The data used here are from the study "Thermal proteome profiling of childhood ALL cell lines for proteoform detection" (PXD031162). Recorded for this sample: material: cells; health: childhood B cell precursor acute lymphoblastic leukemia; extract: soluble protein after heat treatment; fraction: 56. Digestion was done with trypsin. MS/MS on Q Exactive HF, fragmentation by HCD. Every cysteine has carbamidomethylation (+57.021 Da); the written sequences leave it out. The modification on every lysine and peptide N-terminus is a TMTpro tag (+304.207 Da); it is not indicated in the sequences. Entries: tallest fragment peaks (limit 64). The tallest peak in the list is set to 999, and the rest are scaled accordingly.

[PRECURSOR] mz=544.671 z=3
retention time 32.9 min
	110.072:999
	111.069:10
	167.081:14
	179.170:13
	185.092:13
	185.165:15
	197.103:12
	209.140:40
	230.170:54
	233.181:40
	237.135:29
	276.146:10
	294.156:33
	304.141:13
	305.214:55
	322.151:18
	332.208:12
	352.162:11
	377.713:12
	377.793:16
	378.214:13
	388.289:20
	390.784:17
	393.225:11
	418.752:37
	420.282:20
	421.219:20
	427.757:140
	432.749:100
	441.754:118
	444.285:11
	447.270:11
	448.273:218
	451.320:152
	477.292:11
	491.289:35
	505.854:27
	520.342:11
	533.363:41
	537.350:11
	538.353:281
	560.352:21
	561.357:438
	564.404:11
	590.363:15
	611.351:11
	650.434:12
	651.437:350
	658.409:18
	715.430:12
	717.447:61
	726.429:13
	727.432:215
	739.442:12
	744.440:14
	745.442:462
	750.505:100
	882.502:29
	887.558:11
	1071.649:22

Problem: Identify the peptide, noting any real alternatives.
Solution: E(+14.02)IPSHVLSK
Conf.: 0.90

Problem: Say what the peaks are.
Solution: imm H = 110.072 | b4 = 745.442 | b2 = 561.357 | y3 = 651.437 | y2 = 538.353 | b1 = 448.273 | b4-H2O = 727.432 | y1 = 451.320 | b5++ = 441.754 | y4 = 750.505 | b5-H2O++ = 432.749 | a4 = 717.447 | tag ion = 305.214 | a2 = 533.363 | internal HV-CO = 209.140 | b6++ = 491.289 | internal HV = 237.135 | b5 = 882.502 | y7 = 1071.649 | internal PSHV = 421.219 | a1 = 420.282 | internal PSH = 322.151 | b3 = 658.409 | internal PS-H2O = 167.081 | internal PSH-H2O = 304.141 | internal PS = 185.092 | y5 = 887.558 | y5++ = 444.285 | y2-H2O = 520.342

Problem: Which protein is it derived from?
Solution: Elongin-C (ELOC, Q15369), residues 64 to 72.

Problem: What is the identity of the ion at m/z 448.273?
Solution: m/z 448.273 = b1; the first residue (E), charge 1+.

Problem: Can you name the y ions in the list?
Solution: y1, y2, y3, y4, y5 and y7.